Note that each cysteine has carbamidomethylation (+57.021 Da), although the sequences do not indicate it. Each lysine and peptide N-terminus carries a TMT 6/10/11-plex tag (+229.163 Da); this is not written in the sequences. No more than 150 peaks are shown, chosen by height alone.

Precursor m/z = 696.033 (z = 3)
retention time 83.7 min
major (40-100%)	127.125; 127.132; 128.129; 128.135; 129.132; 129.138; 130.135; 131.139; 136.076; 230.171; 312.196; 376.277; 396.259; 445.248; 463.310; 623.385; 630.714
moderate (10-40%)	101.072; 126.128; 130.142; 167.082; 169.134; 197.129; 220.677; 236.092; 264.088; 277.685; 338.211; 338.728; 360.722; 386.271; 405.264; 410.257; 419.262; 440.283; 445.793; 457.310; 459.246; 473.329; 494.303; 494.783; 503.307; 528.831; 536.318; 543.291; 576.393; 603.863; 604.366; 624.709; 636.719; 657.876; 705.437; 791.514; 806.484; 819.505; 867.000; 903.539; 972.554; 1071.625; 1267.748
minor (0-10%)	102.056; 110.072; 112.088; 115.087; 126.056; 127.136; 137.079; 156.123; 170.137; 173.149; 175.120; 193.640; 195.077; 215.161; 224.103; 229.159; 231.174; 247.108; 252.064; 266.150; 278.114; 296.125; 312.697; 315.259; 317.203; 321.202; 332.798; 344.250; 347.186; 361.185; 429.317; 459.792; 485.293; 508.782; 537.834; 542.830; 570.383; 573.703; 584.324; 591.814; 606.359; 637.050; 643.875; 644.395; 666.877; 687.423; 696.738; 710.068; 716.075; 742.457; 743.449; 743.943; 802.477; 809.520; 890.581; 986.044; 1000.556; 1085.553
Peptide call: RAPS[Phospho]PVVS[Phospho]PTELSK
Assignment confidence: 0.99
Modifications: phosphorylation on S4 and phosphorylation on S8
Monoisotopic mass: 2085.0678 Da
Matched intensity: 63%
Cleavages seen: 12 of 13
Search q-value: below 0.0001
Source protein: SH3 and multiple ankyrin repeat domains protein 2 (Shank2, Q80Z38)
Order not shown by the fragments: P5-V6
Fragment assignments:
m/z 102.056: immonium E
m/z 112.088: immonium R-NH3
m/z 126.128: reporter
m/z 127.125: reporter
m/z 127.132: reporter
m/z 127.136: reporter
m/z 128.129: reporter
m/z 128.135: reporter
m/z 129.132: reporter
m/z 129.138: reporter
m/z 130.135: reporter
m/z 130.142: reporter
m/z 131.139: reporter
m/z 169.134: internal-PV-CO
m/z 170.137: internal-PV-CO 13C
m/z 193.640: b1 2+
m/z 197.129: internal-PV
m/z 229.159: b2 2+
m/z 230.171: whole tag
m/z 231.174: whole tag 13C
m/z 277.685: b3 2+
m/z 312.196: b4-H3PO4 2+
m/z 312.697: b4-H3PO4 2+ 13C
m/z 360.722: b5-H3PO4 2+
m/z 361.185: b4 2+
m/z 376.277: y1
m/z 386.271: b1
m/z 410.257: b6-H3PO4 2+
m/z 429.317: a2
m/z 440.283: b2-NH3
m/z 457.310: b2
m/z 459.246: b6 2+
m/z 459.792: b7-H3PO4 2+
m/z 463.310: y2
m/z 508.782: b7 2+
m/z 536.318: y8-H3PO4 2+
m/z 543.291: b8-H3PO4 2+
m/z 576.393: y3
m/z 591.814: b9-H3PO4 2+
m/z 623.385: b4-H3PO4
m/z 687.423: y4-H2O
m/z 705.437: y4
m/z 806.484: y5
m/z 819.505: b6-H3PO4
m/z 903.539: y6
m/z 972.554: y7-H3PO4
m/z 1071.625: y8-H3PO4
m/z 1267.748: y10-H3PO4

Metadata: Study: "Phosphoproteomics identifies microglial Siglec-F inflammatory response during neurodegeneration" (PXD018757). This sample is of Mus musculus origin. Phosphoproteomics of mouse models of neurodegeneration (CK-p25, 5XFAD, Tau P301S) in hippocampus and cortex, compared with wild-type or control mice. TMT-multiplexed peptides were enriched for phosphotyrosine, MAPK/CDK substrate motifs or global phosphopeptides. Conditions of this sample: method: TMT labelled, phosphopeptide enrichment, LC-MS/MS. The protease here was trypsin. Tandem mass spectra were obtained by HCD.